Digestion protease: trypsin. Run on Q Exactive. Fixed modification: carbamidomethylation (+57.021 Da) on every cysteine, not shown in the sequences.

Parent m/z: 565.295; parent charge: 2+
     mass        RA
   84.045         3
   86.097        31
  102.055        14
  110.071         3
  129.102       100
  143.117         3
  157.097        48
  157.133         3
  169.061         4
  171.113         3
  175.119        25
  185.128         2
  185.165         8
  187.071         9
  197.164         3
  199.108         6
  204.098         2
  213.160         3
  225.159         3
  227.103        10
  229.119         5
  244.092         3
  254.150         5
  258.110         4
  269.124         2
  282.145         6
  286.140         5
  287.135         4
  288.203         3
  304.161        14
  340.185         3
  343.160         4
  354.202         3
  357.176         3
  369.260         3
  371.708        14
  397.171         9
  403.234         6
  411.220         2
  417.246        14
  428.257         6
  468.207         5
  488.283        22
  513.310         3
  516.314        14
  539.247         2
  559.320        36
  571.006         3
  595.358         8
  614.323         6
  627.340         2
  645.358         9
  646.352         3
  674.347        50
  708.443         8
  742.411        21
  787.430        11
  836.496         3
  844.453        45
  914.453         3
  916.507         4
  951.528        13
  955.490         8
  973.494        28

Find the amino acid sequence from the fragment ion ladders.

The neutral mass calculated from the precursor m/z 565.295 and charge 2+ is 1128.575 Da.

The y-ion series, read from the C-terminus, with a start of 19.018 (water plus a proton):
y1 175.119: +156.101 = R
y2 304.161: +129.042 = E
y3 417.246: +113.085 = L/I
y4 488.283: +71.037 = A
y5 559.320: +71.037 = A
y6 674.347: +115.027 = D
y7 787.430: +113.083 = L/I
y8 844.453: +57.023 = G
y9 973.494: +129.041 = E
Mass difference, last y ion to MH+: 156.09 = a gap that may be R, or G + V (this step gives no order)

b series | from N-terminus | start H+ (1.007):
b? 157.097: +156.090 = a gap that may be R, or G + V (this step gives no order)
b? 286.140: +129.043 = E
b? 343.160: +57.020 = G

These steps get as far as <156.090>EGLDAALER, leaving the gaps open. Each L may be isoleucine.

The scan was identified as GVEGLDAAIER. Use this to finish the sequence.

GV weighs 156.090, for the gap of 156.090.
The whole peptide comes to 1128.578 Da, against 1128.575 measured.

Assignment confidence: confident
Matched peaks:
immonium E-H2O	84.045
immonium L/I	86.097
immonium E	102.055
a2	129.102
internal GL-CO	143.117
b2	157.097
internal AI-CO	157.133
internal EG-H2O	169.061
internal GL	171.113
y1	175.119
internal AI	185.128
internal EG	187.071
internal VE	229.119
internal DAA	258.110
b3	286.140
y2-NH3	287.135
y2	304.161
b4	343.160
internal GLDA	357.176
y3	417.246
y4	488.283
y5	559.320
y6	674.347
y7	787.430
y8	844.453
y9	973.494